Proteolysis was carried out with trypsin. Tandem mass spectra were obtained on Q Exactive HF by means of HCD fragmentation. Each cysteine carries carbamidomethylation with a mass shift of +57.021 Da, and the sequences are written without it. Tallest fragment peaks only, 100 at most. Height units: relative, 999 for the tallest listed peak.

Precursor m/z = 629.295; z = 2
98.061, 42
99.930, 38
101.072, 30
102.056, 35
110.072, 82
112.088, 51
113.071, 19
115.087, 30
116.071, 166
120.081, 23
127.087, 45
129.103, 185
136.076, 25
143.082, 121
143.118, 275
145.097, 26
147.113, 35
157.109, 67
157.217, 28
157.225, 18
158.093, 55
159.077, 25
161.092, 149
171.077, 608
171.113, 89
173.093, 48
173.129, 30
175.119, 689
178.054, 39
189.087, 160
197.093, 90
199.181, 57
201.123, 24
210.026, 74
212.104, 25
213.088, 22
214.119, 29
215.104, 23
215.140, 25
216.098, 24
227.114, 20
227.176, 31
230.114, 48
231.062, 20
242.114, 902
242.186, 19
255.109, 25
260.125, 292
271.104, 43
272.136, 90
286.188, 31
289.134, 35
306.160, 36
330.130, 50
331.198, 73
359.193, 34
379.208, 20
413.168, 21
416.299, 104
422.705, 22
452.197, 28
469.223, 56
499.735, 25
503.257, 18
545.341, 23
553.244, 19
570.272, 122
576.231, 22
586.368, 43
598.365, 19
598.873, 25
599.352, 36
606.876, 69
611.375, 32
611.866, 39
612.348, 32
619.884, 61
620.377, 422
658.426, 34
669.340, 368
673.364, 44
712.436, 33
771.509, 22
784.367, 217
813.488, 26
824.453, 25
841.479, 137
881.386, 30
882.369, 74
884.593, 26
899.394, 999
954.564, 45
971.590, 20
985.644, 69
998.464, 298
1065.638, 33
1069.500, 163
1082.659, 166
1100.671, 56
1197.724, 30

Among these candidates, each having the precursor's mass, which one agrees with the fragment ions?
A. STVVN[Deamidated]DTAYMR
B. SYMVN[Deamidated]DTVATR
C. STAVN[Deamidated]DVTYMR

C
Counting the matched b and y ions gives 5 for A, 1 for B and 13 for C.

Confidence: almost certain
Peak assignments:
112.088	imm(R-NH3)
136.076	imm(Y)
143.118	AV-CO internal
145.097	TA-CO internal
157.109	y1-H2O
158.093	y1-NH3
161.092	a2
171.077	b2-H2O
171.113	AV internal
173.093	TA internal
173.129	VT-CO internal
175.119	y1
189.087	b2
201.123	VT internal
215.104	VN[Deamidated] internal
231.062	N[Deamidated]D internal
242.114	b3-H2O
260.125	b3
289.134	y2-NH3
306.160	y2
330.130	VN[Deamidated]D internal
331.198	a4
359.193	b4
452.197	y3-NH3
469.223	y3
499.735	y8++
553.244	y4-NH3
570.272	y4
669.340	y5
784.367	y6
881.386	y7-H2O
882.369	y7-NH3
899.394	y7
998.464	y8
1069.500	y9